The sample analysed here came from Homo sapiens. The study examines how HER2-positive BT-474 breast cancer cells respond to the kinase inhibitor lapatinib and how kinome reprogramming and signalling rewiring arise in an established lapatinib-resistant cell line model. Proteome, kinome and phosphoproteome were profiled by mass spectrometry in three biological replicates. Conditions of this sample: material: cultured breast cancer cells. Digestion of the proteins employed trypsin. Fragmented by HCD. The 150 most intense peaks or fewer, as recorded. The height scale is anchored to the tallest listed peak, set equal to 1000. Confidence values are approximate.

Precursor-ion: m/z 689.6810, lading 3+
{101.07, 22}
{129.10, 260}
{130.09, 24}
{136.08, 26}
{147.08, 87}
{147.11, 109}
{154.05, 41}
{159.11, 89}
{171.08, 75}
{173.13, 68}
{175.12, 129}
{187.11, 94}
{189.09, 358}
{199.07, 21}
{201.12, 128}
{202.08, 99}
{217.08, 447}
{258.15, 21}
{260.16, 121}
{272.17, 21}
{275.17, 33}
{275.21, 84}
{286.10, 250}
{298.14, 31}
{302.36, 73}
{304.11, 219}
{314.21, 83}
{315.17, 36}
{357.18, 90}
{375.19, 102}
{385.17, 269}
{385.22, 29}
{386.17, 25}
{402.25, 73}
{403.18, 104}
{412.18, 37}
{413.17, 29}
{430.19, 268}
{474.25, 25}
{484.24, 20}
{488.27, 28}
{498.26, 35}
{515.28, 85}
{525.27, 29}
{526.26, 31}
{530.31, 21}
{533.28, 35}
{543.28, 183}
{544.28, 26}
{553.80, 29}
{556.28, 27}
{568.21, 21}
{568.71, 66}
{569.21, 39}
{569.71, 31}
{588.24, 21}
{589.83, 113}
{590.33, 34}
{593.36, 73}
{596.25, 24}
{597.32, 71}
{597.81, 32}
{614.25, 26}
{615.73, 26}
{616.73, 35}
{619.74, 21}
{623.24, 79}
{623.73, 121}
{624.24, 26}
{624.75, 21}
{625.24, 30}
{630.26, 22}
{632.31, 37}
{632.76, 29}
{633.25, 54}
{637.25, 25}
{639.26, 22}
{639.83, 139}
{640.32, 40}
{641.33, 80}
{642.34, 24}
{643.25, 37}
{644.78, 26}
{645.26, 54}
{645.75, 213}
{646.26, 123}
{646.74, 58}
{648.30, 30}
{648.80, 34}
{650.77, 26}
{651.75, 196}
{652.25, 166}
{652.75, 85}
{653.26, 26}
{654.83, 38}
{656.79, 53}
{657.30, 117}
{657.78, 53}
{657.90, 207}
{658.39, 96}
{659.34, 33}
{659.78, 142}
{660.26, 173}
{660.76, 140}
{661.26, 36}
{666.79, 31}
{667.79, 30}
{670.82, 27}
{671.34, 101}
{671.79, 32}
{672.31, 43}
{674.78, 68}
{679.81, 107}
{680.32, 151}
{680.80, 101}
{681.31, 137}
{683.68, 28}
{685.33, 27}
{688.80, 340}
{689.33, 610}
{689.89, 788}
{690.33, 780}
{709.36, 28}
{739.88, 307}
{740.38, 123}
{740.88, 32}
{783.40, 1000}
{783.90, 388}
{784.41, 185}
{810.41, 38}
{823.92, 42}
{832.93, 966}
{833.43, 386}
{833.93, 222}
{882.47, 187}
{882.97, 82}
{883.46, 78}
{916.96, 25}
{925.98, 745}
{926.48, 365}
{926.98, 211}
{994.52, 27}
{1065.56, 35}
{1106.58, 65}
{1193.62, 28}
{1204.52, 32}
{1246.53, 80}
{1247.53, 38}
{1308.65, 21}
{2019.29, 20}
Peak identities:
147.11,y1
275.21,y2
709.36,y6
810.41,y7
1106.58,y10
553.80,y10²⁺
1193.62,y11
597.32,y11²⁺
1308.65,y12
654.83,y12²⁺
739.88,y14²⁺
783.40,y15²⁺
832.93,y16²⁺
882.47,y17²⁺
925.98,y18²⁺
217.08,b2
304.11,b3
403.18,b4
129.10,y1-H2O
130.09,y1-NH3
823.92,y16-H2O²⁺
916.96,y18-H2O²⁺
199.07,b2-H2O
286.10,b3-H2O
385.17,b4-H2O
484.24,b5-H2O
671.34,b14-NH3²⁺
189.09,a2
375.19,a4
683.68,p-H2O³⁺
159.11,internal-SV-CO
187.11,internal-SV
258.15,internal-EK
386.17,b4-H2O M+1
740.38,y14²⁺ M+1
740.88,y14²⁺ M+2
783.90,y15²⁺ M+1
784.41,y15²⁺ M+2
833.43,y16²⁺ M+1
833.93,y16²⁺ M+2
882.97,y17²⁺ M+1
883.46,y17²⁺ M+2
926.48,y18²⁺ M+1
926.98,y18²⁺ M+2
Best match: SESVVSGLDSPAKTSSMEKK
Posterior probability: 99%
Mods: none
Molecular formula: C85H147N23O34S
Monoisotopic mass: 2066.0201 Da
Error: +0.5 ppm
Explained intensity: 48%
Bonds covered: 12 of 19
From protein: Citron Rho-interacting kinase (CIT, O14578)
Order taken from the database: S1-E2, G7-L8, P11-K13, S15-E18